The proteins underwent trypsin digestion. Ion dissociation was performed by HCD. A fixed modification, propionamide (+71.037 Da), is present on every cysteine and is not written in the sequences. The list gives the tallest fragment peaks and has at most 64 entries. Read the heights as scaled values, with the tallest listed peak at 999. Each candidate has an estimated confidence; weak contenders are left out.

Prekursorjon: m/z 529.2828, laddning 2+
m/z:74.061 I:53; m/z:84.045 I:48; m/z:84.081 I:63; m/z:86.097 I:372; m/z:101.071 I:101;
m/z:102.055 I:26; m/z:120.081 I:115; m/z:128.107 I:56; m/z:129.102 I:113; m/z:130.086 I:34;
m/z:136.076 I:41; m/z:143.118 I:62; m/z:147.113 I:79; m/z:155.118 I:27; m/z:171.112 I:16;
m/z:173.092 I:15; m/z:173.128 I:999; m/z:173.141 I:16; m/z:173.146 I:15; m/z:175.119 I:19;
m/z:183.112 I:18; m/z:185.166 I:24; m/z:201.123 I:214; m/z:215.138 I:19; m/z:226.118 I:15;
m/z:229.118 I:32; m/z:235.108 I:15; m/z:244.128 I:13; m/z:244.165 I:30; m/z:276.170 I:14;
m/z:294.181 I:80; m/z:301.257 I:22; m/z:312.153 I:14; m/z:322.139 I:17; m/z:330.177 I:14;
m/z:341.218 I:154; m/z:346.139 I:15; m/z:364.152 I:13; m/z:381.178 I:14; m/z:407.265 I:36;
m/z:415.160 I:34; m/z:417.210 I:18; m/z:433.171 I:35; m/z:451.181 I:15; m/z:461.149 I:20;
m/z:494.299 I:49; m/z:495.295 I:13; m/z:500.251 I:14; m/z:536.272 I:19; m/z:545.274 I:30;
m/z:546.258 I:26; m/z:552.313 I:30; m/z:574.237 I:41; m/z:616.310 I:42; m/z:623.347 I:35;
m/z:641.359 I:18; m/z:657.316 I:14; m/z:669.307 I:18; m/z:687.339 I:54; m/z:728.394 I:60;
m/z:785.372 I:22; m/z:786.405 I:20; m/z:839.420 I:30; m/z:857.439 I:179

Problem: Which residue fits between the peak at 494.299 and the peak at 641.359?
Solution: Difference 147.060, in line with phenylalanine (F) (residue mass 147.068).

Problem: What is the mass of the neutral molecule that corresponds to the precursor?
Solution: First m/z − 1.00728, then × 2: 1056.551 Da.

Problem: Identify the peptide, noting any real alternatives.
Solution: TVESFSLFK
Certainty: firm
Also possible: n/a

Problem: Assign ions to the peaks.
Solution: 147.113 y1, 294.181 y2, 407.265 y3, 494.299 y4, 641.359 y5, 728.394 y6, 857.439 y7, 201.123 b2, 129.102 y1-H2O, 130.086 y1-NH3, 276.170 y2-H2O, 623.347 y5-H2O, 839.420 y7-H2O, 183.112 b2-H2O, 312.153 b3-H2O, 546.258 b5-H2O, 74.061 a1, 173.128 a2, 229.118 int. VE, 235.108 int. SF, 322.139 int. SFS, 346.139 int. ESF-H2O, 364.152 int. ESF, 451.181 int. ESFS, 84.045 E-H2O immonium, 84.081 K-NH3 immonium, 86.097 L/I immonium, 102.055 E immonium, 120.081 F immonium

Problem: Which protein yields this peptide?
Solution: Eukaryotic translation initiation factor 4E (PANT1444_LOCUS7053, A0A7S0HHF8, Phaeocystis antarctica), residues 126 to 134.

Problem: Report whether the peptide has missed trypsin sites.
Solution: The peptide contains none.

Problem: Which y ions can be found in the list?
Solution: y1, y2, y3, y4, y5, y6 and y7.

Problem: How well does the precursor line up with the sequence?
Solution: The m/z calculates to 529.2819, so the error is +1.8 ppm.